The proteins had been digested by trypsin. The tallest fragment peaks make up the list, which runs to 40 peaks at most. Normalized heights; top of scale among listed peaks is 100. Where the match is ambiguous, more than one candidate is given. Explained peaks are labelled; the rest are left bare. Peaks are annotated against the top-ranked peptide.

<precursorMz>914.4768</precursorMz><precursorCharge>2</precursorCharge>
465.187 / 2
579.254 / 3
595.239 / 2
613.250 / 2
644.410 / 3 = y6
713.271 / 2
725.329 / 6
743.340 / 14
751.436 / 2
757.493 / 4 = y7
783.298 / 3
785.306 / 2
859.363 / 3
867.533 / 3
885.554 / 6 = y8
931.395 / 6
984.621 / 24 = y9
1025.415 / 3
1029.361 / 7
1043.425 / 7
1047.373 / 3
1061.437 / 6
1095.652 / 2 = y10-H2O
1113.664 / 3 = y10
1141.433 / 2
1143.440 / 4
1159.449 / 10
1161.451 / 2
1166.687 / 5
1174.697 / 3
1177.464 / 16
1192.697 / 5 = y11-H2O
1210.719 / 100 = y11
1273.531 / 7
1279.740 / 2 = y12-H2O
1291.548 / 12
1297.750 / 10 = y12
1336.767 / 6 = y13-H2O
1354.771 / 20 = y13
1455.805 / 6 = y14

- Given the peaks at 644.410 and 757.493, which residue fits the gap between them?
  For a gap of 113.083, the match is leucine or isoleucine (L/I), with residue mass 113.084.

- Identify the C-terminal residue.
  Arginine, written R.

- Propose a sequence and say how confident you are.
  AEGDTGSPEVQIALLTAR
Assignment confidence: near certain

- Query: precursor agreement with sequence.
  Theoretical m/z 914.4760; mass error +0.9 ppm.

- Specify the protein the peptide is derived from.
  Small ribosomal subunit protein uS15 (rpsO, Q18BI0), residues 14 to 31.

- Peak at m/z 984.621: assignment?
  The signal at m/z 984.621 corresponds to y9, namely the last 9 residues (VQIALLTAR), charge 1+.